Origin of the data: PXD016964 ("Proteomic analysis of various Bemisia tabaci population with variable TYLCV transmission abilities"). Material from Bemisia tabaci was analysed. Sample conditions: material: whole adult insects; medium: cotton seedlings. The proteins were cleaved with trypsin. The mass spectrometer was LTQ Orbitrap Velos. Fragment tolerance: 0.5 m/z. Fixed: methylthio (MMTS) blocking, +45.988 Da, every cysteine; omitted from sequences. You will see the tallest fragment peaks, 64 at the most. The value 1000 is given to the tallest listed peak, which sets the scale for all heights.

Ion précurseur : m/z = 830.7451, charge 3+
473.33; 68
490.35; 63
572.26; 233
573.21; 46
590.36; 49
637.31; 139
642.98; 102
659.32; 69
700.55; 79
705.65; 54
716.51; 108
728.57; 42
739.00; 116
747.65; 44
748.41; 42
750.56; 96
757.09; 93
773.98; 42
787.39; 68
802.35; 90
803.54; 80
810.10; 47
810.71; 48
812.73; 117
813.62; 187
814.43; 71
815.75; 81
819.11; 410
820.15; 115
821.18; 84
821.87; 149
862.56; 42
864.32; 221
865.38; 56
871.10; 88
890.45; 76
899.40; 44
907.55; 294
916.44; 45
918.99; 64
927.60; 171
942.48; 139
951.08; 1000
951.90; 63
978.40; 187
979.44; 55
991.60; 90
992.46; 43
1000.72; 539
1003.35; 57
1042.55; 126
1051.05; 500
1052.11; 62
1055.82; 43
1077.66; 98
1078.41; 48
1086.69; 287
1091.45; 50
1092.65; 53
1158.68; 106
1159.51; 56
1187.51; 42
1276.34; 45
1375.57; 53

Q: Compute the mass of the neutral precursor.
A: The expression (m/z − 1.00728) × 3 evaluates to 2489.213 Da.

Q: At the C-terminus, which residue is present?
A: Arginine, R.

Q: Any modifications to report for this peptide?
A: Yes, the peptide has oxidation on M19.

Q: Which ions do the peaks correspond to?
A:
490.35	y4
572.26	b7-18 or b12^2
590.36	b7
637.31	y5
659.32	b8-18
700.55	b14^2
739.00	y12^2
750.56	y6
757.09	b15^2
864.32	y7
865.38	y7 M+1
871.10	b17^2
907.55	y15^2
927.60	b18^2
951.08	y16^2
978.40	y8
979.44	y8 M+1
991.60	y17-18^2
1000.72	y17^2
1051.05	y18^2
1077.66	y19-18^2
1086.69	y19^2
1091.45	y9
1158.68	b22^2

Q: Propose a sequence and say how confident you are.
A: GGGFATVSSSYKEQLNNLM(ox)TTLR [99%]

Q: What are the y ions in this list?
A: y4, y5, y6, y7, y8, y9, y12, y15, y16, y17, y18 and y19.

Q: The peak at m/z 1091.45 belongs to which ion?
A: What appears at m/z 1091.45 is y9, namely the last 9 residues (LNNLMTTLR), charge 1+.

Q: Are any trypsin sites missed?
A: Count: 1. Location: after K12.